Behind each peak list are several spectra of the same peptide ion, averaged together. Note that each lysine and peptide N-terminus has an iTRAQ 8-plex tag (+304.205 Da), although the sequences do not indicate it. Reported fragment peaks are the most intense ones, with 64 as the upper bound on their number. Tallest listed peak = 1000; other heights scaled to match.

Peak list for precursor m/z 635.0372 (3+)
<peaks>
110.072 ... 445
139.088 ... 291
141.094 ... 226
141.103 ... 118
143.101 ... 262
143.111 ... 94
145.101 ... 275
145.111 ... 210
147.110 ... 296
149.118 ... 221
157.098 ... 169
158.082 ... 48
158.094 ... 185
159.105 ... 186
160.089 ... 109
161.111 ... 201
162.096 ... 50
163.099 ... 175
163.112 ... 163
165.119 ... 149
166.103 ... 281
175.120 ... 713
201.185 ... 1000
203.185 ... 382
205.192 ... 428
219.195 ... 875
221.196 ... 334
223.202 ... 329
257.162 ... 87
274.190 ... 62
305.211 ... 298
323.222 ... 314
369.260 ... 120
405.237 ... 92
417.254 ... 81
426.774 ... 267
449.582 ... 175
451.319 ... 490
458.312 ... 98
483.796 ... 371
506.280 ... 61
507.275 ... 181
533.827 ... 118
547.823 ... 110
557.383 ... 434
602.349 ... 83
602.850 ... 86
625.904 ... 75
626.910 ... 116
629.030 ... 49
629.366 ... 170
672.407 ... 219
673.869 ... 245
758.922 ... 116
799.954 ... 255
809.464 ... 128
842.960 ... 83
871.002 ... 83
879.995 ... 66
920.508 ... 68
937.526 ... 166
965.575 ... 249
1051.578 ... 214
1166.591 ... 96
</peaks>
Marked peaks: 175.12 -> y(1) | 274.19 -> y(2) | 458.31 -> y(4) | 557.38 -> y(5) | 672.41 -> y(6) | 809.46 -> y(7) | 405.24 -> y(7)²⁺ | 937.53 -> y(8) | 1051.58 -> y(9) | 1166.59 -> y(10) | 369.26 -> b(1)²⁺ | 426.77 -> b(2)²⁺ | 483.80 -> b(3)²⁺ | 547.82 -> b(4)²⁺ | 673.87 -> b(6)²⁺ | 758.92 -> b(8)²⁺ | 158.09 -> y(1)-NH3 | 257.16 -> y(2)-NH3 | 920.51 -> y(8)-NH3 | 629.03 -> precursor-H2O³⁺ | 629.37 -> precursor-NH3³⁺ | 110.07 -> imm(H) | 305.21 -> whole tag
Proposed peptide: KN(deam)NQHDVAIVR (confidence 0.75) / KNN(deam)QHDVAIVR (confidence 0.20)
The fragments leave the site open.

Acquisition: Sample from Escherichia coli. Method used for fragmentation: HCD.